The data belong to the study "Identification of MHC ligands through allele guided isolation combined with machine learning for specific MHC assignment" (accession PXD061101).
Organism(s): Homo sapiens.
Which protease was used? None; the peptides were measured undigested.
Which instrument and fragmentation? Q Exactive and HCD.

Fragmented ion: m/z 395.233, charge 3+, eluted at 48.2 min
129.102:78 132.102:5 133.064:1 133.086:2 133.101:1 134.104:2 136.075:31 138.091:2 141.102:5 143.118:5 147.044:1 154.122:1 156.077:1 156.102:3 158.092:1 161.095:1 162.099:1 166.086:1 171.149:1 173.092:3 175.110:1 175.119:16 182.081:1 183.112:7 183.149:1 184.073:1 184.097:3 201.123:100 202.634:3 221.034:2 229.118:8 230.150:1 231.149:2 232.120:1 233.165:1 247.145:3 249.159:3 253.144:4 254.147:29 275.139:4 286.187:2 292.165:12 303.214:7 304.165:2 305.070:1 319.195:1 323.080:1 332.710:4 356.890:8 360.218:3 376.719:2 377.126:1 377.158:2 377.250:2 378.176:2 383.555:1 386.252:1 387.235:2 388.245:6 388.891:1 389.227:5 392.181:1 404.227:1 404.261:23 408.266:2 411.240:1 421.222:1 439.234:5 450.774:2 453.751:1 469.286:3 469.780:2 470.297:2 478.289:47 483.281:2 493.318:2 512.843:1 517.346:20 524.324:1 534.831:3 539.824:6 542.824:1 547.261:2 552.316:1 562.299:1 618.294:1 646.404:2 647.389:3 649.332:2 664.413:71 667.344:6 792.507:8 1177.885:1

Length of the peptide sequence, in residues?
9 amino acid residues.

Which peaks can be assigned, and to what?
175.119: y1
303.214: y2
404.261: y3
202.634: y3^2+
517.346: y4
664.413: y5
332.710: y5^2+
792.507: y6
478.289: y7^2+
319.195: y7^3+
534.831: y8^2+
356.890: y8^3+
229.118: b2
392.181: b3
667.344: b5
158.092: y1-NH3
286.187: y2-NH3
386.252: y3-H2O
387.235: y3-NH3
646.404: y5-H2O
647.389: y5-NH3
388.245: y6-NH3^2+
469.286: y7-H2O^2+
469.780: y7-NH3^2+
649.332: b5-H2O
201.123: a2
389.227: parent-H2O^3+
230.150: int. TK
292.165: int. YK
439.234: int. YKF
552.316: int. LYKF
136.075: Y immonium

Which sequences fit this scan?
DLYKFLTKR
P(correct): 0.99